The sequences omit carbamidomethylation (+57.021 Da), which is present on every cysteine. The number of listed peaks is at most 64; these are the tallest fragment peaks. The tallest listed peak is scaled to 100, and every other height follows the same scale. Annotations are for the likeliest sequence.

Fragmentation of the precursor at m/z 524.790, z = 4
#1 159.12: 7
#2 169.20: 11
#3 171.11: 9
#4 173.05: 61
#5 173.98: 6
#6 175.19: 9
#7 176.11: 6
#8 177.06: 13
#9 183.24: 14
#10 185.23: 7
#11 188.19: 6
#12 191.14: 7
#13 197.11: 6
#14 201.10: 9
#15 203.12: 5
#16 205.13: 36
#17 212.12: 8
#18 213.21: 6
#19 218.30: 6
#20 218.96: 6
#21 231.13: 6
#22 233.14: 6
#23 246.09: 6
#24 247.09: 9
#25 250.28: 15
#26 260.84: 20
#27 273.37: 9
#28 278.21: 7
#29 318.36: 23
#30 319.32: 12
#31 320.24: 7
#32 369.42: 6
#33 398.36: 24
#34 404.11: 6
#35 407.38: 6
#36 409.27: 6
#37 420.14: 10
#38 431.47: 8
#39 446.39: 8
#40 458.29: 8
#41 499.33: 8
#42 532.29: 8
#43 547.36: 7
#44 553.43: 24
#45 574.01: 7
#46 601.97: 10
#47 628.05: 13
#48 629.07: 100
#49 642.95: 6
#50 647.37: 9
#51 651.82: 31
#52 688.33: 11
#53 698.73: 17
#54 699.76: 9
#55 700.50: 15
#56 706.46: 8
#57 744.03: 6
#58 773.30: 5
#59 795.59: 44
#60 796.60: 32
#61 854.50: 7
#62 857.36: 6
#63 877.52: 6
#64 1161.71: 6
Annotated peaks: y6 (698.73); y7 (795.59); y14^3 (499.33); b3 (318.36); b2-18 (169.20); y6 13C (699.76)
Proposed peptides: {"EGMFHHGVPIPVPPLEVLK": "90%"}
Theoretical neutral mass: 2095.1289 Da; Explained intensity: 13%; Bonds covered: 4 of 18; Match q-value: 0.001

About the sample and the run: Source organism: Gallus gallus. The study uses SILAC-based quantitative proteomics to characterise the protein composition of the mitotic chromosome scaffold in chicken cells. Heavy-labelled (Arg10/Lys8) and light samples are mixed and measured together, so each run holds several conditions. SILAC labelling (Arg10, Lys8), chromosome scaffold isolation; LC-MS/MS on LTQ Orbitrap Velos with CID and ion trap MS2. Cleavage enzyme: trypsin. Spectra were acquired on LTQ Orbitrap Velos. Expect fragment mass errors of up to 0.5 m/z.